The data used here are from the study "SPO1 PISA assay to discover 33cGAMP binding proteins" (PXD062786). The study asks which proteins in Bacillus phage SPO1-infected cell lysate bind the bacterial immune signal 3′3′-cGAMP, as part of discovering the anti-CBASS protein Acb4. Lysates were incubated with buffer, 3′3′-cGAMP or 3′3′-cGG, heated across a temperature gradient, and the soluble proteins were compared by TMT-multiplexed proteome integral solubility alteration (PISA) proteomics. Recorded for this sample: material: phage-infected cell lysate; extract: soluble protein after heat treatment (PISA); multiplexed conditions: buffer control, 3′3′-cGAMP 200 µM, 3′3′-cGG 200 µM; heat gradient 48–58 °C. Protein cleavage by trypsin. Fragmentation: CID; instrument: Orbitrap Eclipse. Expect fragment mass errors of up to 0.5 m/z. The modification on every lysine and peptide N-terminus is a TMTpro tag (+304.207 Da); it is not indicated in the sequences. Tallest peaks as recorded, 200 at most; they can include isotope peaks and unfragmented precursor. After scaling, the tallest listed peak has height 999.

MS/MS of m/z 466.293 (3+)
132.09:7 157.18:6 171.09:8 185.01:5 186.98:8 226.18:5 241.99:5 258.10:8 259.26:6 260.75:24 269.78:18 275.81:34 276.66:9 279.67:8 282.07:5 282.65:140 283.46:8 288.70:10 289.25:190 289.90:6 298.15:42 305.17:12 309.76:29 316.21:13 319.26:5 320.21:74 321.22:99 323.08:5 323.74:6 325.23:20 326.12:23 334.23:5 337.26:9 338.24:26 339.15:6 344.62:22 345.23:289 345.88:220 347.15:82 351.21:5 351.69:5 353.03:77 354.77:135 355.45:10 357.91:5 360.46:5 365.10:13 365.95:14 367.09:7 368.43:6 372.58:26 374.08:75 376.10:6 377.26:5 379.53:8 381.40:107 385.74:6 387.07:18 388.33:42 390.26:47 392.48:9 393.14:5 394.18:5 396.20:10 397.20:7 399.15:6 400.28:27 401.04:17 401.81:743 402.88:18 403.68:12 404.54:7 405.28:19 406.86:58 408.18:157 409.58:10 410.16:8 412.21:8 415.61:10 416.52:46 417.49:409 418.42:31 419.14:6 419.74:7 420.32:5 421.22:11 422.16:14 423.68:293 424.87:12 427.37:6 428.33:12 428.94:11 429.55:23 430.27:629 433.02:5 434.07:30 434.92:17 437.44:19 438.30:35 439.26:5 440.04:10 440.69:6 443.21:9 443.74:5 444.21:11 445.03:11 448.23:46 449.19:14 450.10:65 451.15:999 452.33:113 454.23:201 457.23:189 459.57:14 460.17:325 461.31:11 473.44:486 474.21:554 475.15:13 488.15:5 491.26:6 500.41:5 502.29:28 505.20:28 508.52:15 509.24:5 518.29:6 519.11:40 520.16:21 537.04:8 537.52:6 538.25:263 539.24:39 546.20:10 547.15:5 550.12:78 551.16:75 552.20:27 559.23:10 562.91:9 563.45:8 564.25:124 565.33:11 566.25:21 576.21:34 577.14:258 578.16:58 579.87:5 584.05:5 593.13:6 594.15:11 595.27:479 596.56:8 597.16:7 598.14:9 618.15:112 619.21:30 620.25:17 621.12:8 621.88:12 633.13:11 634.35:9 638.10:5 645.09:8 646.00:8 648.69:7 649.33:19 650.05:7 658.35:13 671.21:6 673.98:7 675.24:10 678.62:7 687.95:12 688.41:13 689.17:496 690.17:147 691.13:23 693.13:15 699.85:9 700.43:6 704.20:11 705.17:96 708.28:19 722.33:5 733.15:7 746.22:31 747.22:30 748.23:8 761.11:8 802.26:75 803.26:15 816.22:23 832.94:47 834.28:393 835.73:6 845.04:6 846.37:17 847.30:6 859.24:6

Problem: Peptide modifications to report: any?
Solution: No modifications to list.

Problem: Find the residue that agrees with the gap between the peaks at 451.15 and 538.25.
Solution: The spacing of 87.10 matches serine (S), whose residue mass is 87.03.

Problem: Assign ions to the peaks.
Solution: 451.15: y1 +K, 538.25: y2 +S, 595.27: y3 +G, 354.77: y4++ +L, 390.26: y5++ +A, 434.07: b1 +E, 505.20: b2 +A, 618.15: b3 +I, 689.17: b4 +A, 345.23: b4++, 802.26: b5 +L, 401.81: b5++, 430.27: b6++ +G, 474.21: b7++ +S, 577.14: y3-H2O, 460.17: parent-H2O+++, 452.33: y1 isotope, 539.24: y2 isotope, 619.21: b3 isotope, 690.17: b4 isotope, 803.26: b5 isotope

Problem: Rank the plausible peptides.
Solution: EAIALGSK
Confidence: 0.99
Competing matches: -

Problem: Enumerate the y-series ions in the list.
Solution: y1, y2, y3, y4 and y5.